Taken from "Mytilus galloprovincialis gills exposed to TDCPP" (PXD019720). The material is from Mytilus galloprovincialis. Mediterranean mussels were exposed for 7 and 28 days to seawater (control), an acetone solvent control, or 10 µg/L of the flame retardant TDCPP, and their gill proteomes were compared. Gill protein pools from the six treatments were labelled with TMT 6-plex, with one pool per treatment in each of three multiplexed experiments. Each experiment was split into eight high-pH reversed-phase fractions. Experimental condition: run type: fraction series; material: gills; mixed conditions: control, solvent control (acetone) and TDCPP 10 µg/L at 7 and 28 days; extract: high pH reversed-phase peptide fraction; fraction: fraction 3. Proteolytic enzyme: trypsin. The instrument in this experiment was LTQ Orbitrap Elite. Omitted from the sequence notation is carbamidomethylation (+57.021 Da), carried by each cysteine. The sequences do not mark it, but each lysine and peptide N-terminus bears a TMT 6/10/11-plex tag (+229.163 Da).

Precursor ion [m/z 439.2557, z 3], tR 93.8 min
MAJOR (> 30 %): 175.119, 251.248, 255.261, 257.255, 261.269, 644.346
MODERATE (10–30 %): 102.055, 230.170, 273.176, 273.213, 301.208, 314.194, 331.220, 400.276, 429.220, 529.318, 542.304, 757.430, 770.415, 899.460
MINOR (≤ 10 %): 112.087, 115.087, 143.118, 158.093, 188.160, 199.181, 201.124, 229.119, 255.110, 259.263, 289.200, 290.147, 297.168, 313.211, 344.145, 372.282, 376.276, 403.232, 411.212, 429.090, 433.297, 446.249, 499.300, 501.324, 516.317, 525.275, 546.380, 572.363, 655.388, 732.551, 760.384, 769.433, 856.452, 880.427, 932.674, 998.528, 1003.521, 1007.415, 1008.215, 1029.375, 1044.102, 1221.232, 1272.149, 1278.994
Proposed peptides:
1. AVEDLIDRR - 99%
Molecular formula: C53[13C]4H99N16[15N]O18
Theoretical neutral mass: 1314.7459 Da
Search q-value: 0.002
Precursor neutral mass: 1314.745 Da
Order not shown by the fragments: none
Ion assignments:
imm(E): 102.055
imm(R-NH3): 112.087
y1-NH3: 158.093
y1: 175.119
internal VE-CO: 201.124
internal VE: 229.119
cleaved tag: 230.170
a1: 273.213
b1: 301.208
y2-H2O: 313.211
y2-NH3: 314.194
y2: 331.220
internal VED: 344.145
a2: 372.282
b2: 400.276
y3-NH3: 429.220
y3: 446.249
a3: 501.324
b3: 529.318
y4-NH3: 542.304
b4: 644.346
y5-NH3: 655.388
b5: 757.430
y6-H2O: 769.433
y6-NH3: 770.415
y7-NH3: 899.460
y8-NH3: 998.528